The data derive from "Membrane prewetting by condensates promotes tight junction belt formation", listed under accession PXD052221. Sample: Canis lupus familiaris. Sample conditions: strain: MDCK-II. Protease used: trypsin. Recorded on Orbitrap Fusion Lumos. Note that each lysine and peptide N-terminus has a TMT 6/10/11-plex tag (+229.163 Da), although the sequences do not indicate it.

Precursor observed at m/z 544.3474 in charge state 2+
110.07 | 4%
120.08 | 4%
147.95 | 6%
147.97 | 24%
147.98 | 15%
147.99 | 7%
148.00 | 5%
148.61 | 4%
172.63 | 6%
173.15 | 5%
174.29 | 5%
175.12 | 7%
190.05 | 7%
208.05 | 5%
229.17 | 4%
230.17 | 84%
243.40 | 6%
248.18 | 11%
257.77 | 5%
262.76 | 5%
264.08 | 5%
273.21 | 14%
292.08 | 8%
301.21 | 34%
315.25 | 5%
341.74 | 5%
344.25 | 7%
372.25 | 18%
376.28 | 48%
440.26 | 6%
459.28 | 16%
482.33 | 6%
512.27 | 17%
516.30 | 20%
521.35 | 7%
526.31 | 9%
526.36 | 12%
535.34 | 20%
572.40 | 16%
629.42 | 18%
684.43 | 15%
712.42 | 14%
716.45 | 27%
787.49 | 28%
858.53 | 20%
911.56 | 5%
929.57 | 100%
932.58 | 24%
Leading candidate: AASGPVK
Confidence: 95%
Runners-up: nothing close
Mods: only the fixed ones
Monoisotopic mass: 1086.6803 Da
Error: -0.0 ppm
Share of listed intensity explained: 51%
Bonds covered: 5 of 6
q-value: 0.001
Source protein: Treacle ribosome biosis factor 1 (TCOF1, A0A8C0M5L2)
Position in protein: 303-309
Observed mass: 1086.680 Da
Fragment matches: y1 +K = 376.28, y3 +PV = 572.40, y4 +G = 629.42, y5 +S = 716.45, y6 +A = 787.49, b1 +A = 301.21, b2 +A = 372.25, b3 +S = 459.28, b4 +G = 516.30, b6 +PV = 712.42, a1 = 273.21, a2 = 344.25, a6 = 684.43, prec-H2O++ = 535.34, intact tag = 230.17